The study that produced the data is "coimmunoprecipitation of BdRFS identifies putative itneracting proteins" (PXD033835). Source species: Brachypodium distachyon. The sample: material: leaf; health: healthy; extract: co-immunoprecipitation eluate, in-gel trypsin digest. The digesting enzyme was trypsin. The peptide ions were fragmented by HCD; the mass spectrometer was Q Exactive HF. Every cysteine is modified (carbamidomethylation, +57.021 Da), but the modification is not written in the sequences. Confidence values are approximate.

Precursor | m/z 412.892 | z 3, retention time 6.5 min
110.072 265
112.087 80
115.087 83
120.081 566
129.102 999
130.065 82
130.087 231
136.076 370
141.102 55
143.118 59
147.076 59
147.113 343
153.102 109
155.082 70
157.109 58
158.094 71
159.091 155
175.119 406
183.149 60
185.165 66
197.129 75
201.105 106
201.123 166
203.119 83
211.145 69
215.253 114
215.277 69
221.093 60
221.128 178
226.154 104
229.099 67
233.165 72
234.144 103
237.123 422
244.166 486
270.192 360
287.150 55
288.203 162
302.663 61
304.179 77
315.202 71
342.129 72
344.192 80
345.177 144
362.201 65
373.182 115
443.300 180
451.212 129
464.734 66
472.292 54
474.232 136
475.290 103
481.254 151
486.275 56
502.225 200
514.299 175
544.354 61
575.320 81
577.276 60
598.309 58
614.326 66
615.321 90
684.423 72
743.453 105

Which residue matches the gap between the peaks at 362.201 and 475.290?
Gap 113.089: leucine or isoleucine (L/I), residue mass 113.084.

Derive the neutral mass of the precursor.
Mass (neutral) 1235.654 Da, computed as (m/z − 1.00728) × 3.

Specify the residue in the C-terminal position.
Lysine [K].

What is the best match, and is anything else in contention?
RLTFDEIQSK
Est. probability: 99%

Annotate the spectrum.
147.113: y1 | 234.144: y2 | 362.201: y3 | 475.290: y4 | 302.663: y5 2+ | 270.192: b2 | 129.102: y1-H2O | 130.087: y1-NH3 | 344.192: y3-H2O | 345.177: y3-NH3 | 615.321: b5-H2O | 373.182: b6-NH3 2+ | 112.087: imm R-NH3 | 120.081: imm F